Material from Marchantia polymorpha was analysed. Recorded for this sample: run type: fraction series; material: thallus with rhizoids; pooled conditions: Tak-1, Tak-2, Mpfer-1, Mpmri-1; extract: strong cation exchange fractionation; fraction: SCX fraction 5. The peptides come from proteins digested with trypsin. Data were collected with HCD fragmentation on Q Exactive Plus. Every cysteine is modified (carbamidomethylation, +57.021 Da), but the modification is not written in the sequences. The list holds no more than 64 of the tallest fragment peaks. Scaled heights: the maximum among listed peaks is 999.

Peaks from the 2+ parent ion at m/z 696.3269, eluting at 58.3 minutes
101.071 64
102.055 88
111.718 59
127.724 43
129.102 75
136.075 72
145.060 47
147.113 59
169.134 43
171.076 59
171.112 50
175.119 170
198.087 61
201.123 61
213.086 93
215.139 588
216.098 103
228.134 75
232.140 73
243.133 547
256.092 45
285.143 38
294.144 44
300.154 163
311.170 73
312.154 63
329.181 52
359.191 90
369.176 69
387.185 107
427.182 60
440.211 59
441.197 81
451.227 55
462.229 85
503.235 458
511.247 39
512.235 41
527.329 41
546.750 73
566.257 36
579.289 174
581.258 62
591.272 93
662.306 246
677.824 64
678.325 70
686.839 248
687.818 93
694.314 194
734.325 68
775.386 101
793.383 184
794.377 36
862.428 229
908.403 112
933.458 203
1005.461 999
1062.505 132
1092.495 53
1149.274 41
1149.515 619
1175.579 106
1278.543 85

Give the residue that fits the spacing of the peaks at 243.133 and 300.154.
The two peaks differ by 57.021; this matches glycine (G), residue mass 57.021.

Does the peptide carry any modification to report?
No modification to report.

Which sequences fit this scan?
LEGSPDVDQFER, 0.99

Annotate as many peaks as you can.
101.071 imm Q | 102.055 imm E | 145.060 int GS | 175.119 y1 | 213.086 int PD | 215.139 a2 | 243.133 b2 | 300.154 b3 | 312.154 int PDV | 359.191 a4 | 369.176 b4-H2O | 387.185 b4 | 427.182 int PDVD | 451.227 y3 | 503.235 y8(2+) | 546.750 y9(2+) | 566.257 y10-H2O(2+) | 579.289 y4 | 581.258 b6-H2O | 687.818 prec-NH3(2+) | 694.314 y5 | 793.383 y6 | 908.403 y7 | 1005.461 y8 | 1092.495 y9 | 1149.515 y10